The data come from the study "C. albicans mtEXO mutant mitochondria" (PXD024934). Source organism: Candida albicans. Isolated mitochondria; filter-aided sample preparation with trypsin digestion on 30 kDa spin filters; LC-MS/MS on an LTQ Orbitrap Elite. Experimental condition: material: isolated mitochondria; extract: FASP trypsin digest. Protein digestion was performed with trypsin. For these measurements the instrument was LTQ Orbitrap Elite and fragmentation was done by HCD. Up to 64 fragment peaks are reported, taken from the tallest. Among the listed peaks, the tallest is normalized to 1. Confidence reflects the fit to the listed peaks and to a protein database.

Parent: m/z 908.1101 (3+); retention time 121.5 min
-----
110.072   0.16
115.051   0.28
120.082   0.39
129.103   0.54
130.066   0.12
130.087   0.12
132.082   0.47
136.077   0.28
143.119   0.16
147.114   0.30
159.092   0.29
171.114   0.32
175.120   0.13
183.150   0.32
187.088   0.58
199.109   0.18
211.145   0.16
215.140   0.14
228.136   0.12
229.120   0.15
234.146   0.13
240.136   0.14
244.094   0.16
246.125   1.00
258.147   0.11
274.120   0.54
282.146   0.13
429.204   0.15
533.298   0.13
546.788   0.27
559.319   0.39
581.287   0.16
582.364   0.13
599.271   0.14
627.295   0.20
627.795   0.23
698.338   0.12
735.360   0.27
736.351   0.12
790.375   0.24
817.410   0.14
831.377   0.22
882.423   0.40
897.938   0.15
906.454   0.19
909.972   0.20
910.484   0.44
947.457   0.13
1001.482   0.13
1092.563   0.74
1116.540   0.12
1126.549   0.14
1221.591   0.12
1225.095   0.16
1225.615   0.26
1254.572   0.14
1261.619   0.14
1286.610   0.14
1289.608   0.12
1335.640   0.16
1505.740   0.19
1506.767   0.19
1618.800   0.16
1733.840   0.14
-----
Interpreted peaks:
- y1 +K, 147.114
- y4 +EKE, 533.298
- y6 +SD, 735.360
- y7 +F, 882.423
- y9 +PI, 1092.563
- y9²⁺, 546.788
- y10 +E, 1221.591
- y11 +N, 1335.640
- y13 +GL, 1505.740
- y15 +DL, 1733.840
- y22²⁺, 1225.095
- b2 +SW, 274.120
- y1-H2O, 129.103
- y1-NH3, 130.087
- y2-H2O, 258.147
- y2-NH3²⁺, 130.066
- a2, 246.125
- imm. F, 120.082
- imm. W, 159.092
Assignment: SWPTTESTVDLGLNEPIFSDEKEK - probable, 90%
Modifications: none
Precursor mass error: +2.3 ppm
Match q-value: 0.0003
Order taken from the database: S1-W2, P3-V9, D10-L11, G12-L13, P16-I17, S19-D20, E21-E23